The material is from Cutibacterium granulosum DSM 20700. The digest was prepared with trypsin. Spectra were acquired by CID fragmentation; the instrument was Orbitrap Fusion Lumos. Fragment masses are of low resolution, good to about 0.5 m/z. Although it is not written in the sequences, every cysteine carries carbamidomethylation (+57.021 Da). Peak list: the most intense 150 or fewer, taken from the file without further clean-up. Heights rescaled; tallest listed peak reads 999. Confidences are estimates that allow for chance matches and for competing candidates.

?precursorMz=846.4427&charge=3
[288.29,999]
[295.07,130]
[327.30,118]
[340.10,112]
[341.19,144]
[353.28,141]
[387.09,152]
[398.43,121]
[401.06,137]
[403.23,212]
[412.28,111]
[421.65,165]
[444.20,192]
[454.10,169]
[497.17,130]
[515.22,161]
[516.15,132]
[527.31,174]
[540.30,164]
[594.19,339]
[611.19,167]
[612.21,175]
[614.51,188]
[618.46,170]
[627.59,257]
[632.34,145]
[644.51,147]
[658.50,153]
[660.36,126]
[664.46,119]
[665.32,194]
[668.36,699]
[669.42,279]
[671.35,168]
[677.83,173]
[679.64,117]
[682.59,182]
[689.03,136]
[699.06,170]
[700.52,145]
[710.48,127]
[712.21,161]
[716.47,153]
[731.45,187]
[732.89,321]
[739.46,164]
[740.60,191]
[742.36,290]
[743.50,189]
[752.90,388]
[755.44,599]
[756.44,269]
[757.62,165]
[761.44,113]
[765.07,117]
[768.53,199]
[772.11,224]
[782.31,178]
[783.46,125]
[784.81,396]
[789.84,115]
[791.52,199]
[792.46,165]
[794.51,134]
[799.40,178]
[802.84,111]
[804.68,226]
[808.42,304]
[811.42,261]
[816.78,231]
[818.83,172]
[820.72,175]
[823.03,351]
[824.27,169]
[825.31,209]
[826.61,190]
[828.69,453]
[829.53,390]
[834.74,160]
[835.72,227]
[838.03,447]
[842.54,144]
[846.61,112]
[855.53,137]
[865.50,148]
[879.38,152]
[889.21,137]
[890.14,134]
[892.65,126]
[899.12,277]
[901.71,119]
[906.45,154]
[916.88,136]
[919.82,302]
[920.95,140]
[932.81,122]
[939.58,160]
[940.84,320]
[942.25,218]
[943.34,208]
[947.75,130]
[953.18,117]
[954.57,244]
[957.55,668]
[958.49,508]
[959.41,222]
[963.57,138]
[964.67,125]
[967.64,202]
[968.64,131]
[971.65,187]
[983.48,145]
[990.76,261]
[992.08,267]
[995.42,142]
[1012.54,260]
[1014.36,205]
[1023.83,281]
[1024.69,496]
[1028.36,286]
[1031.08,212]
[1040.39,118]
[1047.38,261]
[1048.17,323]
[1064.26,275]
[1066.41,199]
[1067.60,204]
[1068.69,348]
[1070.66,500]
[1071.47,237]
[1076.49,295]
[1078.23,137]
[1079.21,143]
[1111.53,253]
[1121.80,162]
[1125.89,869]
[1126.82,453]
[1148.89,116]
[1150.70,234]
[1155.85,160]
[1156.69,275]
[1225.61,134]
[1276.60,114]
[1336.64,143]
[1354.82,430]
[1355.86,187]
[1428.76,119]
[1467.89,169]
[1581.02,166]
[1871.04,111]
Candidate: DASGLAQVVIRDEILDSSGAHDLR
Certainty: 90%
Close rivals: none in contention
Modifications: none | Chemical formula: C106H177N33O39 | Precursor mass error: +7.1 ppm | Explained intensity: 27% | Protein: Aspartate--tRNA(Asp/Asn) ligase (aspS, U1FEL5) | Protein positions: 41-64 | Species: Cutibacterium granulosum | Precursor neutral mass: 2536.306 Da
Annotated peaks:
288.29,y2
403.23,y3
444.20,b5
515.22,b6
540.30,y4
668.36,y6
669.42,y6 iso1
742.36,b8
755.44,y7
756.44,y7 iso1
784.81,y22 3+
808.42,y23 3+
842.54,y8
954.57,b10
957.55,y9
958.49,y9 iso1
1070.66,y10
1071.47,y10 iso1
1125.89,b22 2+
1225.61,b12
1354.82,b13
1355.86,b13 iso1
1467.89,b14
1581.02,b15